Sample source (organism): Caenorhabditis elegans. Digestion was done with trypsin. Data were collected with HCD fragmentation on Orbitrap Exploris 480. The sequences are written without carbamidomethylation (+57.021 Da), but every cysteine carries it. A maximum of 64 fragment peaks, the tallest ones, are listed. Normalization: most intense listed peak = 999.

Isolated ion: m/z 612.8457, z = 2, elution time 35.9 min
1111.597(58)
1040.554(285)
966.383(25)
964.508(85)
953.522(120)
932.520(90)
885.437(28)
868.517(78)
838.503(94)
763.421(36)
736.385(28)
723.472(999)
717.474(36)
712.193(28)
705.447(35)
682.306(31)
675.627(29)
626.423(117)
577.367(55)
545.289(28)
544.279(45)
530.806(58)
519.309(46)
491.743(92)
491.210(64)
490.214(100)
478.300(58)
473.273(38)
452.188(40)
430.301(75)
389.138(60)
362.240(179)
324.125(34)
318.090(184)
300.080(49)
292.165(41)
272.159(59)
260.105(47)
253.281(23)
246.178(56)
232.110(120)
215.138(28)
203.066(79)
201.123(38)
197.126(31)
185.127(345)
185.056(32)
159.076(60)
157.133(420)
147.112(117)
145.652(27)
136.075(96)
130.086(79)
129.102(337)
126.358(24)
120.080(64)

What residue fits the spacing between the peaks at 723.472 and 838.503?
The residue matching the gap of 115.031 is aspartate (D), residue mass 115.027.

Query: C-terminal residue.
Lysine, symbol K.

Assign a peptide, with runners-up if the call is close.
LASN[+0.9840]DPPVALVK (confidence 0.99)

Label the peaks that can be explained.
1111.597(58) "y11"
1040.554(285) "y10"
966.383(25) "?"
964.508(85) "?"
953.522(120) "y9"
932.520(90) "?"
885.437(28) "?"
868.517(78) "?"
838.503(94) "y8"
763.421(36) "?"
736.385(28) "?"
723.472(999) "y7"
717.474(36) "?"
712.193(28) "?"
705.447(35) "?"
682.306(31) "?"
675.627(29) "?"
626.423(117) "y6"
577.367(55) "int(PPVALV)"
545.289(28) "?"
544.279(45) "?"
530.806(58) "?"
519.309(46) "?"
491.743(92) "?"
491.210(64) "?"
490.214(100) "?"
478.300(58) "int(PPVAL)"
473.273(38) "?"
452.188(40) "?"
430.301(75) "y4"
389.138(60) "?"
362.240(179) "y7^2"
324.125(34) "?"
318.090(184) "int(SN[+0.9840]D)"
300.080(49) "int(SN[+0.9840]D-H2O)"
292.165(41) "?"
272.159(59) "b3"
260.105(47) "?"
253.281(23) "?"
246.178(56) "y2"
232.110(120) "?"
215.138(28) "?"
203.066(79) "int(SN[+0.9840])"
201.123(38) "?"
197.126(31) "int(PV)"
185.127(345) "b2"
185.056(32) "int(SN[+0.9840]-H2O)"
159.076(60) "int(AS)"
157.133(420) "a2"
147.112(117) "y1"
145.652(27) "?"
136.075(96) "?"
130.086(79) "y1-NH3"
129.102(337) "y1-H2O"
126.358(24) "?"
120.080(64) "?"

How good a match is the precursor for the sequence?
That is an error of +0.6 ppm, since the calculated m/z is 612.8454.